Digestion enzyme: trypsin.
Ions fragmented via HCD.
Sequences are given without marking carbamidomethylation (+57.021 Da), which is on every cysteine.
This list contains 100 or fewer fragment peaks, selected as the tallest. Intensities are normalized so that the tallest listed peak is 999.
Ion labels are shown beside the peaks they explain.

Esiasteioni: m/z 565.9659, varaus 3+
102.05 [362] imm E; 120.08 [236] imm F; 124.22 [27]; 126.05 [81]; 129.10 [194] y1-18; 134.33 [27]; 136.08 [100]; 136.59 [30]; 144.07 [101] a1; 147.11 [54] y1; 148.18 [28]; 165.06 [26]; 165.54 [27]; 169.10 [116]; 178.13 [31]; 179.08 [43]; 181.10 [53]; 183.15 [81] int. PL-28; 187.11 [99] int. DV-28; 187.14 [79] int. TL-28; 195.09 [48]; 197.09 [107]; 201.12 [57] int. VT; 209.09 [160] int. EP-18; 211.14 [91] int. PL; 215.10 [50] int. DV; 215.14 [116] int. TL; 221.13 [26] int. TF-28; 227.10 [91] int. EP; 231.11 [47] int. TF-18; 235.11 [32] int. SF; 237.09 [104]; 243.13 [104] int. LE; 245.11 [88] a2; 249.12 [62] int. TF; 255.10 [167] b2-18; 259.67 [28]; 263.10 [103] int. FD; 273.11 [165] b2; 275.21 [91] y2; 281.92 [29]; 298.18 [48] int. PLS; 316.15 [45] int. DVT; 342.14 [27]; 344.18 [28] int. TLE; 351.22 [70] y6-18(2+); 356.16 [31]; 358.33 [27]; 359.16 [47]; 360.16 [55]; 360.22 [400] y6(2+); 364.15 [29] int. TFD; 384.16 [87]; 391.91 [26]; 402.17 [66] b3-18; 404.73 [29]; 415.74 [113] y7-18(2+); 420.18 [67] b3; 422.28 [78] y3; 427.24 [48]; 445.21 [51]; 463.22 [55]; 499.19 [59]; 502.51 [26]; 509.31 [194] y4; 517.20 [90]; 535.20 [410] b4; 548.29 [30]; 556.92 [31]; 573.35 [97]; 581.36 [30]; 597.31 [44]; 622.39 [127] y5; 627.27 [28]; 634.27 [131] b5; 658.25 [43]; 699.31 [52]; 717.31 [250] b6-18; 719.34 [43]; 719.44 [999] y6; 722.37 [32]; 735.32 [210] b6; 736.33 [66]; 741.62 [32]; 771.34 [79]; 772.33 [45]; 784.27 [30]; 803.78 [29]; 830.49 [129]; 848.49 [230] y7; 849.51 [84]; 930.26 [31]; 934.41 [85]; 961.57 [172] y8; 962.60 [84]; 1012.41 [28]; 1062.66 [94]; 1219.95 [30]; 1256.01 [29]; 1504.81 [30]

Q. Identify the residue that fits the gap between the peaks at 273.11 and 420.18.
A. The spacing comes out at 147.07. That corresponds to phenylalanine (F), residue mass 147.07.

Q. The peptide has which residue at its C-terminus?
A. K, that is, lysine.

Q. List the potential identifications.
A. {"(ac)-ETFDVTLEPLSFKK": "99%"}